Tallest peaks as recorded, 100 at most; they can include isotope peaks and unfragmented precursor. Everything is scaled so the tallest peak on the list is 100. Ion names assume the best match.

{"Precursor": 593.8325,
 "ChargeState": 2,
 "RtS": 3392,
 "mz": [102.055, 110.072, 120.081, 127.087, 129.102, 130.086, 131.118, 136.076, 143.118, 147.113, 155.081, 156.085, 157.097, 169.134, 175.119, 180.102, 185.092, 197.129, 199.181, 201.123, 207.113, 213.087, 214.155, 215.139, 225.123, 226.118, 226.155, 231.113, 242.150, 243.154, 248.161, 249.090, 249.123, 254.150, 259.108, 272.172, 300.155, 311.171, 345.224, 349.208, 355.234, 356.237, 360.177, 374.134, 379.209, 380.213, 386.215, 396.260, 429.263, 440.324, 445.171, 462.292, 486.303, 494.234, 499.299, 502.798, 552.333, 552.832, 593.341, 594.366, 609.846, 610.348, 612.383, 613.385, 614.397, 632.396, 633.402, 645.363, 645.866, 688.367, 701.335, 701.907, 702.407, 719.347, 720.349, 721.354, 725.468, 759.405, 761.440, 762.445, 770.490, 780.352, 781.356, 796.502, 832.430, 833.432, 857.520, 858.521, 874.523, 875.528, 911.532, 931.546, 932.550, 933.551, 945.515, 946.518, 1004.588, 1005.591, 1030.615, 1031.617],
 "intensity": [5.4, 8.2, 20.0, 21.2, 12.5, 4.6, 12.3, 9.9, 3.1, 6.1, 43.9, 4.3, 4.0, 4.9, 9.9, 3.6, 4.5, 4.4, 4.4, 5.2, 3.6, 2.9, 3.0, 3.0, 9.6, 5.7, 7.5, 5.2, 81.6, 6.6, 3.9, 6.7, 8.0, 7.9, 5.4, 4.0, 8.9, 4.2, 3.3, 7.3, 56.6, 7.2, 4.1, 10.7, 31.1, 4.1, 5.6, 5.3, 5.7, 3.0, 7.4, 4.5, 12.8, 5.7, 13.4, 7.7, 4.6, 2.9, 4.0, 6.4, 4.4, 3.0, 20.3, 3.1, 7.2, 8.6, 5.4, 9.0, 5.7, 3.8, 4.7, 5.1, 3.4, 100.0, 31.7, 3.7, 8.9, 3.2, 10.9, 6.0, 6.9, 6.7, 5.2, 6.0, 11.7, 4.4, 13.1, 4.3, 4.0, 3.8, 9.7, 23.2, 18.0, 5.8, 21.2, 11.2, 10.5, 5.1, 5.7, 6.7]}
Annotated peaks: 175.12 [y1 +R], 379.21 [y3 +GF], 494.23 [y4 +N(+0.98)], 719.35 [y7 +PGA], 360.18 [y7^2], 832.43 [y8 +I], 945.52 [y9 +L], 242.15 [b2 +LQ], 355.23 [b3 +L], 225.12 [b2-NH3], 214.16 [a2], 226.12 [PGA internal], 120.08 [Imm-F], 243.15 [b2 iso1], 356.24 [b3 iso1], 380.21 [y3 iso1], 720.35 [y7 iso1], 721.35 [y7 iso2], 833.43 [y8 iso1], 946.52 [y9 iso1]
Peptide matches:
1. LQLIPGAN(+0.98)GFR	confident
Chemical formula: C54H87N15O15
Monoisotopic mass: 1185.6506 Da
Error: -0.1 ppm
Share of listed intensity explained: 42%
Bonds covered: 6 of 10
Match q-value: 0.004
Source protein: Kynureninase (Kynu, Q9CXF0)
Location: 320-330
Stretches of unproven order: L1-Q2, P5-A7, G9-F10

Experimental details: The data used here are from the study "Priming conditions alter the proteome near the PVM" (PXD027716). The sample derives from Mus musculus. The study maps proteins near the Toxoplasma gondii parasitophorous vacuole membrane in infected mouse bone marrow-derived dendritic cells primed in different ways (unprimed, Pam3CSK4, IFN gamma, IFN gamma plus Pam3CSK4). Vacuole membrane regions or GBP2-positive vacuole regions were photo-biotinylated by AutoSTOMP, enriched and identified by label-free proteomics. Only one run is deposited here. Protease: trypsin. Peptides were fragmented with HCD and the spectra were recorded on Q Exactive HF.